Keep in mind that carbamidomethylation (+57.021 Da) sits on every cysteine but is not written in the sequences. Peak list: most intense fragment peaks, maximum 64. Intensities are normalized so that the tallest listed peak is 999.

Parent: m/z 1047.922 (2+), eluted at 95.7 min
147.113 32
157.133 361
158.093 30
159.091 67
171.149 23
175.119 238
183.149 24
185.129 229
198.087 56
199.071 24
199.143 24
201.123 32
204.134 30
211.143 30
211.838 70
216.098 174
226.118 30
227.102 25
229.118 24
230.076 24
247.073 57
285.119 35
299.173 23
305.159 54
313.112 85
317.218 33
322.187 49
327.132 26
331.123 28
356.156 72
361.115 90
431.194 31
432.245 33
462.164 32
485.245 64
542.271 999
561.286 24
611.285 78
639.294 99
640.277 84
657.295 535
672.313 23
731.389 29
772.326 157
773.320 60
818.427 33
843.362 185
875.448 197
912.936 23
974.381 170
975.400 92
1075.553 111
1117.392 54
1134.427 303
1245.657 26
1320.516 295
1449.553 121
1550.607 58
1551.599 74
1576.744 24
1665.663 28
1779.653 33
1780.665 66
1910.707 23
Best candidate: AIMDNTEWCMADN(deam)GYFR
Confidence: 0.99
Competing matches: -
PTMs: deamidation on N13; Elemental formula: C89H127N23O30S3; Intensity explained: 74%; Bonds covered: 14 of 16; Neutral mass: 2093.829 Da
Ion assignments: 157.133 [a2] | 158.093 [y1-NH3] | 159.091 [imm W] | 175.119 [y1] | 185.129 [b2] | 198.087 [internal NT-H2O] | 216.098 [internal NT] | 230.076 [internal DN] | 247.073 [internal MD] | 305.159 [y2-NH3] | 313.112 [internal DNT-H2O] | 322.187 [y2] | 331.123 [internal DNT] | 361.115 [internal MDN] | 431.194 [b4] | 462.164 [internal MDNT] | 485.245 [y3] | 542.271 [y4] | 640.277 [y5-NH3] | 657.295 [y5] | 772.326 [y6] | 843.362 [y7] | 1117.392 [y9-NH3] | 1134.427 [y9] | 1320.516 [y10] | 1449.553 [y11] | 1550.607 [y12] | 1551.599 [y12 iso1] | 1779.653 [y14] | 1780.665 [y14 iso1] | 1910.707 [y15]

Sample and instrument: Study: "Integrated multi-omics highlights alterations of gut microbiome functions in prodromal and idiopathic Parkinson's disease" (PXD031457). Sample conditions: organism: human gut metagenome; material: feces. The peptides come from proteins digested with trypsin. The instrument was Q Exactive HF.